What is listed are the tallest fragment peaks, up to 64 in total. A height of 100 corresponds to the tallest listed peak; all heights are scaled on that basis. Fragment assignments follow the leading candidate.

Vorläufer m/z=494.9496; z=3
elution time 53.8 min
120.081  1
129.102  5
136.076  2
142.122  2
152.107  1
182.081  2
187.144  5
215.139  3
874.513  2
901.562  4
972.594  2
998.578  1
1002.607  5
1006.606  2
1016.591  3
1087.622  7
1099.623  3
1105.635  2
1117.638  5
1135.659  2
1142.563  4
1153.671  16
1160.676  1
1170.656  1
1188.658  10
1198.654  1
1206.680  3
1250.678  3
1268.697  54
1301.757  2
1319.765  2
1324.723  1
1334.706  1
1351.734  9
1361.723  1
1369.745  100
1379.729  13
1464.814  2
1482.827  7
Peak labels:
mz,ion
1369.745,y11
1268.697,y10
1153.671,y9
1351.734,y11-H2O
1482.827,parent
187.144,a2
1250.678,y10-H2O
215.139,b2
1006.606,y8
136.076,immonium Y
1301.757,b11
182.081,y1
874.513,b7
1135.659,y9-H2O
120.081,immonium F
Candidate: LTDFLRKLKDAY [very high, 99%]
Mass error: +1.9 ppm; Intensity explained: 72%; From protein: E3 ubiquitin-protein ligase DZIP3 (DZIP3, Q86Y13); Protein positions: 1053-1064; Taxon: Homo sapiens

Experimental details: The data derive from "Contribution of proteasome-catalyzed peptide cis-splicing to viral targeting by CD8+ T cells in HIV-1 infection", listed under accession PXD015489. The sample is from Homo sapiens. The study asks whether proteasome-catalyzed peptide cis-splicing generates HLA class I-bound HIV-1 epitopes on infected cells. HLA-I peptides were immunoprecipitated from HIV-1-infected and uninfected human cell lines (C8166 T cells and CD4.221 single HLA allele transfectants) and sequenced de novo by LC-MS/MS to find spliced viral peptides. Recorded for this sample: strain: C8166; material: T cell line cells; treatment: uninfected; extract: HLA class I-bound peptides (W6/32 immunoprecipitation). The experiment did not involve protease digestion of the sample. MS used: Orbitrap Fusion Lumos.